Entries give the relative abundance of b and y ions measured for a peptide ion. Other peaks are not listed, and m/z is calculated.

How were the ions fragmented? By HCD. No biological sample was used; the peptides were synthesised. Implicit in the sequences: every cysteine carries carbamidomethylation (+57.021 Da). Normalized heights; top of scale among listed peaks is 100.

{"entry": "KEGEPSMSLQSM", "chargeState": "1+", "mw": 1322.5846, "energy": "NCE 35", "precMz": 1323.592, "mzs": [150.058, 258.145, 315.166, 365.149, 444.209, 478.233, 541.262, 565.265, 628.294, 696.305, 759.334, 783.338, 846.366, 880.390, 959.450, 1087.509, 1174.541], "intensities": [7, 14, 4, 16, 44, 6, 12, 6, 26, 7, 64, 4, 50, 100, 62, 47, 17], "label": ["y1", "b2", "b3", "y3", "b4", "y4", "b5", "y5", "b6", "y6", "b7", "y7", "b8", "y8", "b9", "b10", "b11"]}

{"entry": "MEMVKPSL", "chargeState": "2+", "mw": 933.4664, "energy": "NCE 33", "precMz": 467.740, "mzs": [132.102, 219.134, 261.090, 316.187, 392.131, 444.282, 543.350, 674.391, 803.433], "intensities": [10, 9, 87, 100, 8, 56, 16, 29, 18], "label": ["y1", "y2", "b2", "y3", "b3", "y4", "y5", "y6", "y7"]}

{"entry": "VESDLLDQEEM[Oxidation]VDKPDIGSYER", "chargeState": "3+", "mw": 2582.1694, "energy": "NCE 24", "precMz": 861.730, "mzs": [175.119, 229.118, 316.150, 431.177, 468.725, 532.772, 544.261, 590.286, 657.345, 713.338, 724.362, 772.372, 777.859, 842.380, 906.409, 936.442, 963.923, 1020.465, 1077.007, 1134.521, 1178.036, 1242.558], "intensities": [11, 95, 26, 21, 11, 11, 32, 11, 16, 5, 11, 5, 11, 21, 16, 26, 89, 74, 21, 16, 100, 5], "label": ["y1", "b2", "b3", "b4", "y8²⁺", "y9²⁺", "b5", "y10²⁺", "b6", "y12²⁺", "y6", "b7", "y13²⁺", "y14²⁺", "y15²⁺", "y8", "y16²⁺", "y17²⁺", "y18²⁺", "y19²⁺", "y20²⁺", "y21²⁺"]}

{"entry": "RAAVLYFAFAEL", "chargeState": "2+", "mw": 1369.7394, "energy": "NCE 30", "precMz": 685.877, "mzs": [132.102, 261.145, 332.182, 337.703, 398.251, 411.237, 446.756, 479.250, 511.335, 520.290, 555.808, 674.398, 821.467, 892.504, 1039.572, 1110.609, 1239.652], "intensities": [5, 7, 6, 7, 4, 35, 48, 3, 8, 11, 2, 28, 26, 100, 35, 33, 9], "label": ["y1", "y2", "y3", "b6²⁺", "b4", "b7²⁺", "b8²⁺", "y4", "b5", "b9²⁺", "b10²⁺", "b6", "b7", "b8", "b9", "b10", "b11"]}

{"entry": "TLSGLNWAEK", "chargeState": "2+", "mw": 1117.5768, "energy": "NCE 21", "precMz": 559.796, "mzs": [147.113, 215.139, 276.155, 302.171, 347.193, 452.730, 472.277, 509.272, 533.272, 647.315, 760.399, 817.420, 904.452], "intensities": [2, 46, 2, 5, 2, 7, 1, 4, 2, 5, 3, 11, 100], "label": ["y1", "b2", "y2", "b3", "y3", "y8²⁺", "b5", "y9²⁺", "y4", "y5", "y6", "y7", "y8"]}

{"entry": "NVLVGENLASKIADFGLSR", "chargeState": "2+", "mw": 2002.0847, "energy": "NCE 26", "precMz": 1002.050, "mzs": [175.119, 214.119, 262.151, 327.203, 426.271, 432.257, 483.293, 579.325, 612.335, 694.352, 696.386, 765.389, 789.418, 838.952, 839.462, 878.473, 895.494, 910.499, 945.028, 997.531, 1006.568, 1093.600, 1164.637, 1238.710, 1277.721, 1391.764, 1424.774, 1577.828], "intensities": [12, 36, 8, 60, 24, 8, 4, 100, 4, 16, 4, 32, 20, 40, 36, 28, 64, 8, 4, 4, 16, 36, 32, 20, 16, 16, 36, 24], "label": ["y1", "b2", "y2", "b3", "b4", "y4", "b5", "y5", "b6", "y6", "y13²⁺", "y7", "y15²⁺", "y16²⁺", "b8", "y8", "y17²⁺", "b9", "y18²⁺", "b10", "y9", "y10", "y11", "b12", "y12", "y13", "b14", "y15"]}

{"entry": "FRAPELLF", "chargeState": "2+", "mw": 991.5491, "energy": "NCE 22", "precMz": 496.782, "mzs": [166.086, 279.170, 304.177, 357.700, 414.242, 601.309, 714.393, 827.477], "intensities": [68, 22, 2, 16, 53, 12, 98, 100], "label": ["y1", "y2", "b2", "b6²⁺", "b7²⁺", "b5", "b6", "b7"]}